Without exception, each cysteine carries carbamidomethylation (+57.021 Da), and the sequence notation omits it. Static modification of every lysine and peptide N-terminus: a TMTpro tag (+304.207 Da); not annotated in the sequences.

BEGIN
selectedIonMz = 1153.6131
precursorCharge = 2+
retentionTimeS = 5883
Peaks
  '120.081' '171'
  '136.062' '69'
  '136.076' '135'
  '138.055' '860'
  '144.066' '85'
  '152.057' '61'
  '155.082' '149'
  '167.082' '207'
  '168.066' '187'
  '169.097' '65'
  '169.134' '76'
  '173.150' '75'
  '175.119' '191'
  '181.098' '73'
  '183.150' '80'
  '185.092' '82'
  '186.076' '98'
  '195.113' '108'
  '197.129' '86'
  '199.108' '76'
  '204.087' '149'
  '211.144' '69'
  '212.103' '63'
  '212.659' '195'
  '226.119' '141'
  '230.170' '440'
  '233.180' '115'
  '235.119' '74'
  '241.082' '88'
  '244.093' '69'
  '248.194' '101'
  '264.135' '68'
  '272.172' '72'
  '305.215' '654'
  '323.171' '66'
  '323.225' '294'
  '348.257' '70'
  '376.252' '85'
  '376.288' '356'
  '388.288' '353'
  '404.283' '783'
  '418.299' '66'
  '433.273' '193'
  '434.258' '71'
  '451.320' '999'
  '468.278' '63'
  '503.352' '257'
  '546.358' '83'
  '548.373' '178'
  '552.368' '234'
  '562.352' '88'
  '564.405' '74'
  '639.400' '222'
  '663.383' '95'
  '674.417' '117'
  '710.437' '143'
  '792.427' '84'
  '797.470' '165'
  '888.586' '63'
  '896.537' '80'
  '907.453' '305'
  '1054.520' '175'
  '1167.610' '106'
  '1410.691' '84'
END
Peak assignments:
m/z 451.320: y1 +K
m/z 552.368: y2 +T
m/z 639.400: y3 +S
m/z 710.437: y4 +A
m/z 797.470: y5 +S
m/z 896.537: y6 +V
m/z 404.283: b1 +V
m/z 503.352: b2 +V
m/z 663.383: b3 +C
m/z 792.427: b4 +E
m/z 907.453: b5 +D
m/z 1054.520: b6 +F
m/z 1167.610: b7 +L
m/z 1410.691: b9 +QD
m/z 376.288: a1
m/z 120.081: imm F
m/z 305.215: whole tag
Suggested sequence: VVCEDFLQDVSASTK
Certainty: 0.99
Could also be: -
Modifications: only the fixed ones
Elemental formula: C88[13C]14H166N20[15N]4O33S
Share of listed intensity explained: 44%
Cleavages seen: 13 of 14
From protein: Poly [ADP-ribose] polymerase (Parp1, Q921K2)
Precursor neutral mass: 2305.212 Da
Order not shown by the fragments: Q8-D9

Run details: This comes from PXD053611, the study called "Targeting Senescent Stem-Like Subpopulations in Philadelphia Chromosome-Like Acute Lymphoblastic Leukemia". The sample under study is from Mus musculus. Experimental condition: run type: fraction series; material: leukemia cells from xenograft; health: CRLF2-rearranged Ph-like B-cell acute lymphoblastic leukemia; treatment: ruxolitinib in vivo; extract: TiO2 phosphopeptide enrichment; mixed channels: ruxolitinib 0, 3, 7, 28, 56 days in two xenograft models; fraction: 18. Protease for the digest: trypsin. The spectra come from Q Exactive HF, and fragmentation was by HCD.